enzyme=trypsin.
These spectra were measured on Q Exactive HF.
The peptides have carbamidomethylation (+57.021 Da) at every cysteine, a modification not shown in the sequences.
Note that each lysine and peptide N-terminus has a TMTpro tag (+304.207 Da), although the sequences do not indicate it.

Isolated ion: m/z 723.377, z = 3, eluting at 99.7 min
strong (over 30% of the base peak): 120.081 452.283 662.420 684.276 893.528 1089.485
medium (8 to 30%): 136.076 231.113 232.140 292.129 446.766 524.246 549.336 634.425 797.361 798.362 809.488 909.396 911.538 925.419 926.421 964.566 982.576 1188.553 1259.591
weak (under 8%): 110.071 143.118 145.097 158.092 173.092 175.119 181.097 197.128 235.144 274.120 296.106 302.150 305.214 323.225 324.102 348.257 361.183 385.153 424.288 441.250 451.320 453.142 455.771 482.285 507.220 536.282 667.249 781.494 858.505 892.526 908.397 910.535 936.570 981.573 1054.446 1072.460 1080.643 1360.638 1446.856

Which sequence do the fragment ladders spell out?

Precursor m/z 723.377 at 3+ works out to 2167.109 Da neutral mass.

y series from the C-terminal end, starting value H2O + H+ (19.018):
y1 175.119: +156.101 = R
y2 232.140: +57.021 = G
y3 361.183: +129.043 = E
y4 524.246: +163.063 = Y
y5 684.276: +160.030 = C(+57.02)
y6 797.361: +113.085 = L/I
y7 925.419: +128.058 = Q
From the final y ion to the full peptide (MH+): 1242.70 = a gap of unknown composition

The b series goes from the N-terminus, and its starting value is a proton (1.007):
b1 452.283: +451.276 = F with the terminal +304.21
b2 549.336: +97.053 = P
b3 662.420: +113.084 = L/I
b4 809.488: +147.068 = F
b5 910.535: +101.047 = T
b6 981.573: +71.038 = A
b7 1080.643: +99.070 = V

Joining the ladders at b 1080.643 and y 925.419: 163.06 = Y

The sequence assigned to this spectrum is FPLFTAVYQICYEGR, and its computed mass is 2167.110 Da. The masses do not tell L from I, so that choice is not read from the ladders.

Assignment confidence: firm, 99%
Ion assignments: 662.42 [b_3+], 452.28 [b_1+], 120.08 [F immonium], 684.28 [y_5+], 136.08 [Y immonium], 549.34 [b_2+], 809.49 [b_4+], 797.36 [y_6+], 232.14 [y_2+], 292.13 [int(YQ)], 524.25 [y_4+], 925.42 [y_7+], 634.43 [a_3+], 1080.64 [b_7+], 175.12 [y_1+], 981.57 [b_6+], 892.53 [b_5-H2O+], 305.21 [intact tag], 781.49 [a_4+], 424.29 [a_1+], 667.25 [y_5-NH3+], 181.10 [y_3++], 361.18 [y_3+], 908.40 [y_7-NH3+], 910.54 [b_5+], 173.09 [int(TA)], 296.11 [int(CY-CO)], 158.09 [y_1-NH3+], 453.14 [int(CYE)], 274.12 [int(IC)], 324.10 [int(CY)], 145.10 [int(TA-CO)], 507.22 [y_4-NH3+]